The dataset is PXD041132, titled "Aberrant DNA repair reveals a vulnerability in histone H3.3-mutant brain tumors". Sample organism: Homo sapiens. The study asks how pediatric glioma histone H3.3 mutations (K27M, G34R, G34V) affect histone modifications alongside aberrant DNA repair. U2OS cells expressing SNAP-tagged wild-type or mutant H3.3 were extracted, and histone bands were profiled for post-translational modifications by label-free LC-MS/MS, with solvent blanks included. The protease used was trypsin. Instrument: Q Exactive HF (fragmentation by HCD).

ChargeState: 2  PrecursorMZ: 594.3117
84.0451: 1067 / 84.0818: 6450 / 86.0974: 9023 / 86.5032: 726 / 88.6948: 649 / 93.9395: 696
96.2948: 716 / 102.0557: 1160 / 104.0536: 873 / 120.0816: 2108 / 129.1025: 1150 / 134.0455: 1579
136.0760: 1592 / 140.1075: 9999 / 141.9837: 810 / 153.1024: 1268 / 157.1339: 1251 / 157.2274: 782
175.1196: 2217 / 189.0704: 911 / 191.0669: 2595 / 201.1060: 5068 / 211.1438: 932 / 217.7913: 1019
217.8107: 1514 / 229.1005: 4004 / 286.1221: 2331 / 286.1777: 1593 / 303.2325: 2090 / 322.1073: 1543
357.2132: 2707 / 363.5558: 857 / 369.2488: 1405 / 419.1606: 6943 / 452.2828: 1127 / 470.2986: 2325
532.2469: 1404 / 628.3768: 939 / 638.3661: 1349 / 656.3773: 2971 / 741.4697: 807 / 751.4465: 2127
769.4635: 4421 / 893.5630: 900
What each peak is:
86.0974: L/I immonium
104.0536: M immonium
134.0455: y1
189.0704: int. MG
191.0669: y2
201.1060: int. PM-CO
211.1438: int. LP
229.1005: int. PM
286.1221: int. PMG
286.1777: b2
322.1073: y3
357.2132: b3
369.2488: int. K(prop)AL
419.1606: y4
452.2828: b4-H2O
470.2986: b4
532.2469: y5
638.3661: b5-H2O
656.3773: b5
741.4697: a6
751.4465: b6-H2O
769.4635: b6
Match: TK(prop)ALWLPMGD
Assignment confidence: 0.90
Elemental formula: C55H86N12O15S | Monoisotopic mass: 1186.6056 Da | Error: +2.7 ppm | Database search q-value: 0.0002 | Measured neutral mass: 1186.609 Da | Order taken from the database: T1-K2